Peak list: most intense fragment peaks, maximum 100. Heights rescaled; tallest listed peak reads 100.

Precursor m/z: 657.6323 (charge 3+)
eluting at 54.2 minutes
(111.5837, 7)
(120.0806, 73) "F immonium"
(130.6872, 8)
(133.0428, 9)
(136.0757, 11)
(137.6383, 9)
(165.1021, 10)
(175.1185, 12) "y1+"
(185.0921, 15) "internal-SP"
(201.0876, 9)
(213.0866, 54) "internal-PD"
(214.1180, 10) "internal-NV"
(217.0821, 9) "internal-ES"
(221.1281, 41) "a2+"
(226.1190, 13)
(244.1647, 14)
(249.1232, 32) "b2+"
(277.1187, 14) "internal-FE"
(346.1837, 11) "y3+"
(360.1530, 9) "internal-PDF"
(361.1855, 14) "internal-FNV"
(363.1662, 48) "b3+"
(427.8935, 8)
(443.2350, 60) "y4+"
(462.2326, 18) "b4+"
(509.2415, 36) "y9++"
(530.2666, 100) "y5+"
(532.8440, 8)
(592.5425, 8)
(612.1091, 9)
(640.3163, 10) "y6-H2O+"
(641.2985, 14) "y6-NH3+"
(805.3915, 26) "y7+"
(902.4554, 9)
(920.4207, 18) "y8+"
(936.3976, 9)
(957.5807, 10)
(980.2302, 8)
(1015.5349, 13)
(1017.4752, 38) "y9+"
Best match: TFNVFESEPDFQSPNGR - 99%
Modified residues: none
Precursor error: -2.8 ppm
Matched intensity: 79%
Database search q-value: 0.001
Order taken from the database: T1-F2, F5-E8, F11-Q12, N15-G16

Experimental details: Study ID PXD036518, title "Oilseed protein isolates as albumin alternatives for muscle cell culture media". Experimental condition: organism: Brassica napus; material: rapeseed protein isolate; extract: alkaline extraction, acid precipitation, soluble at pH 7.2, ultrafiltration 3 kDa. Proteins were digested with trypsin. Fragmentation: HCD; instrument: Orbitrap Exploris 480.